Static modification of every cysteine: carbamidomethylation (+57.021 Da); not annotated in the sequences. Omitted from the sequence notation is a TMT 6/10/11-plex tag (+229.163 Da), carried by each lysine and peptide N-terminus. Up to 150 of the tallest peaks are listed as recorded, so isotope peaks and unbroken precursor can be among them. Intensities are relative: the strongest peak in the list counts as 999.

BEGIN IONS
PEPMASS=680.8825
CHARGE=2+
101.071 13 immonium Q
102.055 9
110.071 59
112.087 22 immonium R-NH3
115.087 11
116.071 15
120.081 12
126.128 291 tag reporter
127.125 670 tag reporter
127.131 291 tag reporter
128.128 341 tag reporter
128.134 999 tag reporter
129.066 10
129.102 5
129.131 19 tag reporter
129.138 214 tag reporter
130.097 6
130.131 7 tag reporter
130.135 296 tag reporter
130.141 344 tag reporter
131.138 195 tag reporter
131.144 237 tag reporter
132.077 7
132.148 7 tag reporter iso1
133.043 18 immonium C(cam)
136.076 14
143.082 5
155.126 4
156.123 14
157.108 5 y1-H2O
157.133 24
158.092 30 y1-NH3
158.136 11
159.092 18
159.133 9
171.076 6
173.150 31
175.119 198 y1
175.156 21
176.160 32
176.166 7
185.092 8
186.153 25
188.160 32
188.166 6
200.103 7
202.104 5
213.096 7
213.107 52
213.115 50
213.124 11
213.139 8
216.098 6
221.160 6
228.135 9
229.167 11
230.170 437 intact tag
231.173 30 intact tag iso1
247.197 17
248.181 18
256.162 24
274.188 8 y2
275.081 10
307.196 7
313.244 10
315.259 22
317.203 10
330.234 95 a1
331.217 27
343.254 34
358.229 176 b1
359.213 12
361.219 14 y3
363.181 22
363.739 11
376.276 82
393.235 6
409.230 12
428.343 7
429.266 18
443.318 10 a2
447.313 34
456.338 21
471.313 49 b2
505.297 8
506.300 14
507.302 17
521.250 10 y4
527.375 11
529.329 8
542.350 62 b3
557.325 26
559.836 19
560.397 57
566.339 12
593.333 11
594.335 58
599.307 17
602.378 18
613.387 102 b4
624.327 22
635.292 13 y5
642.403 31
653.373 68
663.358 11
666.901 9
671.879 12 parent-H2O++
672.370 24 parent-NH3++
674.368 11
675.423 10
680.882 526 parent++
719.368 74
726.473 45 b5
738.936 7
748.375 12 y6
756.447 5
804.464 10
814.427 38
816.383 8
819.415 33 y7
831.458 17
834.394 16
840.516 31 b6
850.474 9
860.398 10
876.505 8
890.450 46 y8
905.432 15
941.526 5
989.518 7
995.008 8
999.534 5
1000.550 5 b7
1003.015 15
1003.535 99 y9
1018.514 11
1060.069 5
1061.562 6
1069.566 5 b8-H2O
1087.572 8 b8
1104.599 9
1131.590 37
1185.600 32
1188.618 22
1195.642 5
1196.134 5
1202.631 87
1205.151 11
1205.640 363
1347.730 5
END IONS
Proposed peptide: QLAALNCSVR (0.99)
Modified residues: only the fixed ones
Calculated mass: 1359.7496 Da
Share of listed intensity explained: 73%
Species: Homo sapiens
Precursor neutral mass: 1359.750 Da

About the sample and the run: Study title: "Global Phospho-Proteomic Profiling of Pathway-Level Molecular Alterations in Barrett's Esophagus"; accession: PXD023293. Biological source: Homo sapiens. Recorded for this sample: material: esophageal biopsy; multiplexed: Barrett's esophagus, paired adjacent normal and non-Barrett's control biopsies. Proteins were digested with trypsin. MS used: Q Exactive HF-X. These are deconvoluted peaks, so an ion of higher charge, the precursor included, can appear at its 1+ m/z.